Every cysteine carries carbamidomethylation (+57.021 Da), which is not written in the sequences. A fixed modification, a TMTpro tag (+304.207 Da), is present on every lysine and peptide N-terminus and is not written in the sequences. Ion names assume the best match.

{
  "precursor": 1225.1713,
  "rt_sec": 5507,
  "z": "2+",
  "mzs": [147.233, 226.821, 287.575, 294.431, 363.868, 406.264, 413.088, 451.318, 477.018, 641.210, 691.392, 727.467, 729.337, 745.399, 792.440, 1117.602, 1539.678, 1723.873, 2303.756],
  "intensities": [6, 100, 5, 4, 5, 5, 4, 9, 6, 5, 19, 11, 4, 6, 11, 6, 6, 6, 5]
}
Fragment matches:
b4 691.392
b5 792.440
y3 727.467
y1 451.318
b8 1117.602
b1 406.264
Ranking:
1) TGIDTPLDETFLDYLK 0.90
Monoisotopic mass: 2448.3285 Da
Precursor mass error: -0.2 ppm
Matched intensity: 27%
Bond coverage: 6 of 15
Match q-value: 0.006
Neutral mass: 2448.328 Da
Order not shown by the fragments: G2-D4, P6-D8, E9-D13, Y14-L15

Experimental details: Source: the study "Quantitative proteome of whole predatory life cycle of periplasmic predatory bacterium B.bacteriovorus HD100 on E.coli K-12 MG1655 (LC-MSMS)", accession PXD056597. The sample was obtained from Bdellovibrio bacteriovorus HD100. Sample details: strain: HD100 and K-12 MG1655; material: cell pellet; genotype: wild type; medium: Ca/HEPES buffer. The digestion used trypsin. Measured on Orbitrap Fusion Lumos.